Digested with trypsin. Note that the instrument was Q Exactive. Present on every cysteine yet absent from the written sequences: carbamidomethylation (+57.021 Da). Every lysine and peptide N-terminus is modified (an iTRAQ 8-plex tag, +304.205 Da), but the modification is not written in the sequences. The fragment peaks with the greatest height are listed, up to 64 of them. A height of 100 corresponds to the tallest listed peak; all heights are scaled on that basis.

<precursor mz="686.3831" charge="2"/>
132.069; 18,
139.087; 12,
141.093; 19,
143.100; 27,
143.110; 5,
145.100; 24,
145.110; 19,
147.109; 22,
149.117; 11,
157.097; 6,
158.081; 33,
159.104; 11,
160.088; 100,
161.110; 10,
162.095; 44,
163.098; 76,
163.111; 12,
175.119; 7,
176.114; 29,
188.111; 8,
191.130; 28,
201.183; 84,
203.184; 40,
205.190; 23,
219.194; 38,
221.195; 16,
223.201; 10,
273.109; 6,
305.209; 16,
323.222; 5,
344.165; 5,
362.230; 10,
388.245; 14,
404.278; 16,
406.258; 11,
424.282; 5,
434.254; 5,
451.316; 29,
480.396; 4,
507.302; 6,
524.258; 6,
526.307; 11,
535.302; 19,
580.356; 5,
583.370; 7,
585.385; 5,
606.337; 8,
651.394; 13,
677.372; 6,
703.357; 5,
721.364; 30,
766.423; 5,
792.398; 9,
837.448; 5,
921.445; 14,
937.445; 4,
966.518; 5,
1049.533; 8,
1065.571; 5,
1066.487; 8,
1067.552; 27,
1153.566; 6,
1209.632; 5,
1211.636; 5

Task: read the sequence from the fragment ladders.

The 2+ precursor at m/z 686.3831 corresponds to a neutral mass of 1370.752 Da.

y ions in order from the C-terminus, measured from water plus a proton (19.018):
y1 451.316: +432.298 = K(+304.21)
y2 580.356: +129.040 = E
y3 651.394: +71.038 = A
y4 766.423: +115.029 = D
y5 837.448: +71.025 = A
End of the y ladder to MH+: 534.31 = a gap that may be E + T, or M + V, after taking off the terminal +304.21 (this step gives no order)

The b ladder begins at 1.007 (a proton) and is read from the N-terminus:
b1 406.258: +405.251 = T with the terminal +304.21
b2 535.302: +129.044 = E
b3 606.337: +71.035 = A
b4 721.364: +115.027 = D
b5 792.398: +71.034 = A
b6 921.445: +129.047 = E
Mass difference, last b ion to MH+ minus H2O: 432.30 = K(+304.21)

We match the spectrum to TEADAEK, calculated mass 1370.750 Da.

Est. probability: 0.99
Peak annotations: tag ion 305.209; b1 406.258; y1 451.316; a2 507.302; b2 535.302; y2 580.356; b3 606.337; y3 651.394; parent-H2O++ 677.372; b4-H2O 703.357; b4 721.364; y4 766.423; b5 792.398; y5 837.448; b6 921.445